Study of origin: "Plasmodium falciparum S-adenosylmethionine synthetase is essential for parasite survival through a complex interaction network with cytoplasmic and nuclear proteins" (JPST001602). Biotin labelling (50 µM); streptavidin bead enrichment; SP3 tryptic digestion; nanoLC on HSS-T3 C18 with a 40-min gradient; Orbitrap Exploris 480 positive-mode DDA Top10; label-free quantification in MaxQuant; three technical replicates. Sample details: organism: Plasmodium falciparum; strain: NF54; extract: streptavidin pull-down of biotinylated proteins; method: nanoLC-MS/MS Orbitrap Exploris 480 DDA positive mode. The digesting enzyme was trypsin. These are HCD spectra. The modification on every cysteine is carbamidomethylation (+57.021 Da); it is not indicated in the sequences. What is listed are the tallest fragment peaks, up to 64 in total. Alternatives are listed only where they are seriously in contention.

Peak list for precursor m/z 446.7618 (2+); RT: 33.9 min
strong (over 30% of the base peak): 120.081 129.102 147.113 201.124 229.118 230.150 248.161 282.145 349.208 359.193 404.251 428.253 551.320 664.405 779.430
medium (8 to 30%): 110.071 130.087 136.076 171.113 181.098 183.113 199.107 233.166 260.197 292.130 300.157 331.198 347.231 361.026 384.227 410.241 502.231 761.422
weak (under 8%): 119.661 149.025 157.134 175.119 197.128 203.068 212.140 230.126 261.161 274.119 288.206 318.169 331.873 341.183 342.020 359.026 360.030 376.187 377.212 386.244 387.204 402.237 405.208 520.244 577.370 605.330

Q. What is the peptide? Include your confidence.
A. IDIFGSLK
Match confidence: 99%
Close rivals: nothing close

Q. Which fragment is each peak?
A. y7 779.43 | y5 551.32 | y6 664.41 | a2 201.12 | b2 229.12 | y4 404.25 | y1-H2O 129.10 | y1 147.11 | imm(F) 120.08 | y2 260.20 | int(FGS) 292.13 | y1-NH3 130.09 | y3 347.23 | int(IF-CO) 233.17 | y7-H2O 761.42 | int(FGS-H2O) 274.12 | int(IF) 261.16 | int(DIF) 376.19 | y4-H2O 386.24

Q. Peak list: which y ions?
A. y1, y2, y3, y4, y5, y6 and y7.